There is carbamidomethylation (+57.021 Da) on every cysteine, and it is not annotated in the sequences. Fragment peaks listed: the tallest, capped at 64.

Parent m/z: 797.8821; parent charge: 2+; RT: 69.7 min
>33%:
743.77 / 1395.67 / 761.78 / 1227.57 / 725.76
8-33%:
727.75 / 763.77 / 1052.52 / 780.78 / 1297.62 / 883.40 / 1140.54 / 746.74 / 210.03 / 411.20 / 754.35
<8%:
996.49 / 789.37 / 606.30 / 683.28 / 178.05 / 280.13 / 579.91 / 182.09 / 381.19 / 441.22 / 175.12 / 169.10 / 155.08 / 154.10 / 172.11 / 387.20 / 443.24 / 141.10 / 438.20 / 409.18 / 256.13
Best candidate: QAPASSGIEFYGPN(deam)R (0.40)
Neutral mass: 1593.750 Da
Fragment matches: 172.11 a2; 175.12 y1; 182.09 b2-H2O; 256.13 int PAS; 280.13 b3-NH3; 387.20 y3; 438.20 b5-NH3; 754.35 y6; 789.37 parent-NH3 2+; 883.40 y7; 996.49 y8; 1140.54 y10; 1227.57 y11

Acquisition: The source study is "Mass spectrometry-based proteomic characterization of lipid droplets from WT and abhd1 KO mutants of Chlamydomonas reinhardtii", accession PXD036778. The sample was obtained from Chlamydomonas reinhardtii. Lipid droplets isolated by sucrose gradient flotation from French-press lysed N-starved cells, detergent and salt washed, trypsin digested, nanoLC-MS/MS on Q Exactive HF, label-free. Recorded for this sample: material: isolated lipid droplets; treatment: nitrogen starvation; genotype: wild type. Proteolytic enzyme: trypsin. Measured on Q Exactive HF.